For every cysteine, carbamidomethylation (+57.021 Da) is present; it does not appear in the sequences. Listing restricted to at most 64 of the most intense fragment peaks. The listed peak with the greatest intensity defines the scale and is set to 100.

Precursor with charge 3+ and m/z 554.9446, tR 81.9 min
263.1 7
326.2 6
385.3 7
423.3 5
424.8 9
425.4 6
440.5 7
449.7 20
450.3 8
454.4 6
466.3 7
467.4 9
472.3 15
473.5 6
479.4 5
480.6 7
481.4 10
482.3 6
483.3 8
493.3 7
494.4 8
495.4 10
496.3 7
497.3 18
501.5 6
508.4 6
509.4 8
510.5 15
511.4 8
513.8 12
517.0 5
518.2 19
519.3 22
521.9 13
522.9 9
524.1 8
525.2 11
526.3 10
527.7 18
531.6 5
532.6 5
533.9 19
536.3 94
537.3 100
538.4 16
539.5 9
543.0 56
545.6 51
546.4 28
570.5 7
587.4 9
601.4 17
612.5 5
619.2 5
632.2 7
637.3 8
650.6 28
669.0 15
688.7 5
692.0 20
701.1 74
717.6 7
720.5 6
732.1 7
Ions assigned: 263.1 -> b_2 | 385.3 -> y_3 | 449.7 -> y_8^2+ | 472.3 -> y_4 | 473.5 -> y_4 iso1 | 513.8 -> y_9^2+ | 570.5 -> y_10^2+ | 601.4 -> y_5 | 619.2 -> b_5-18 | 637.3 -> b_5 | 650.6 -> y_11^2+ | 701.1 -> y_12^2+
Candidates:
#1 DM(ox)TCLKPSIESPLR: 0.99
Modified residues: oxidation on M2 | Chemical formula: C69H119N19O24S2 | Calculated monoisotopic mass: 1661.8117 Da | Bond coverage: 8 of 13 | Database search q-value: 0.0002 | Organism: Homo sapiens

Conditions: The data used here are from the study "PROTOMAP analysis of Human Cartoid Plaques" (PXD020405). Species of origin: Homo sapiens. Experimental condition: material: carotid atherosclerotic plaque tissue; clinical group: carotid atherosclerosis; method: SDS-PAGE in-gel tryptic digest, label-free LC-MS/MS; fraction: gel band 5. The protease used was trypsin. The experiment used CID for fragmentation. Expect fragment mass errors of up to 0.5 m/z.